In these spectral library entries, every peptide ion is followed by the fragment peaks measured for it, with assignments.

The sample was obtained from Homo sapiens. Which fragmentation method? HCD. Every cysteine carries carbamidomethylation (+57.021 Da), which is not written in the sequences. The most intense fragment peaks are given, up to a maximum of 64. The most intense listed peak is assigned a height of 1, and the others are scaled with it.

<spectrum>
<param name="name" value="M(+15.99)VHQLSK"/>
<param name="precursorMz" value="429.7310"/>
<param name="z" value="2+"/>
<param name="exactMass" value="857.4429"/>
<mz>110.072 129.103 130.087 147.114 149.046 155.119 167.057 183.114 199.110 208.955 216.136 219.118 225.045 234.146 247.113 249.100 266.127 299.165 302.164 306.679 320.174 341.020 342.998 347.232 356.214 359.031 361.029 361.204 366.162 375.205 379.211 380.214 384.172 384.220 388.212 388.723 389.219 393.191 397.732 401.198 412.213 420.726 421.221 448.233 457.280 458.264 466.244 475.291 484.248 512.232 544.292 561.319 594.341 597.321 612.351 625.317 631.326 648.352 694.337 711.420 712.329 713.346 721.405 730.361</mz>
<intensity>0.13 0.33 0.19 0.24 0.09 0.21 0.12 0.05 0.04 0.08 0.10 0.62 0.03 0.29 0.11 0.05 0.20 0.06 0.05 0.32 0.10 0.12 0.03 0.10 0.06 1.00 0.05 0.18 0.04 0.19 0.08 0.09 0.15 0.04 0.05 0.05 0.54 0.05 0.56 0.04 0.04 0.05 0.07 0.10 0.08 0.12 0.05 0.21 0.04 0.18 0.04 0.05 0.07 0.05 0.75 0.15 0.04 0.04 0.07 0.09 0.07 0.04 0.12 0.04</intensity>
<annotation>"imm. H" "y1-H2O" "y1-NH3" "y1" "" "" "" "b2-CH4SO" "" "" "y2-H2O" "a2" "" "y2" "b2" "" "internal HQ" "" "" "y5²⁺" "b3-CH4SO" "" "" "y3" "y6²⁺" "" "" "" "b3-H2O" "" "internal HQL" "" "b3" "" "" "" "" "" "parent-CH4SO²⁺" "" "" "parent-H2O²⁺" "parent-NH3²⁺" "b4-CH4SO" "y4-H2O" "y4-NH3" "internal HQLS" "y4" "" "b4" "" "b5-CH4SO" "y5-H2O" "a5" "y5" "b5" "" "b6-CH4SO" "b6-H2O" "y6" "" "" "" ""</annotation>
</spectrum>
Reliability: near certain, 99%